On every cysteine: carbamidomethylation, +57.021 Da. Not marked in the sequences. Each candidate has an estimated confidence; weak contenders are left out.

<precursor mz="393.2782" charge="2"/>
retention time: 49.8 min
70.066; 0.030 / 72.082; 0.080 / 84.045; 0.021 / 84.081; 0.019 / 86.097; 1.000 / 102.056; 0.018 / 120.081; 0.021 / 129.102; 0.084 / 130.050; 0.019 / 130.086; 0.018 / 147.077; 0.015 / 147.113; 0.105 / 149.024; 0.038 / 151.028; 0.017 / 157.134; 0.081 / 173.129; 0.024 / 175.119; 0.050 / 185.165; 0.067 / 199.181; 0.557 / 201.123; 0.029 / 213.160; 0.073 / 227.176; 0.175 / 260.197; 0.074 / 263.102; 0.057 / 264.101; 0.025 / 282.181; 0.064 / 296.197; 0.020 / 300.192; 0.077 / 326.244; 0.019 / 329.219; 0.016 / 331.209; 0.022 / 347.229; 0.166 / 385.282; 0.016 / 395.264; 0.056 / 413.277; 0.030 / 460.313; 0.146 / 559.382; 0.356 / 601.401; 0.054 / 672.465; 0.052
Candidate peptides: {"LLVLSLK": "99%"}
Modified residues: none | Elemental formula: C38H72N8O9 | Calculated mass: 784.5422 Da | Precursor mass error: -0.5 ppm | Bond coverage: 6 of 6 | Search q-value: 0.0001 | Organism: Frankia alni
Peak assignments:
- L/I immonium, 86.097
- a2, 199.181
- y5, 559.382
- b2, 227.176
- y3, 347.229
- y4, 460.313
- y1, 147.113
- y1-18, 129.102
- V immonium, 72.082
- int. VLS, 300.192
- y2, 260.197
- int. LV, 213.160
- int. LV-28, 185.165
- int. VLS-18, 282.181
- y6, 672.465
- int. LVLS, 413.277
- int. LS, 201.123
- int. LS-28, 173.129
- b3, 326.244
- K-17 immonium, 84.081
- y1-17, 130.086
- y3-18, 329.219

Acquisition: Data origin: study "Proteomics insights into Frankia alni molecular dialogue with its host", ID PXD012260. The sample was obtained from Frankia alni ACN14a. Experimental condition: strain: ACN14a. The peptides result from digestion with trypsin. Which instrument? Q Exactive.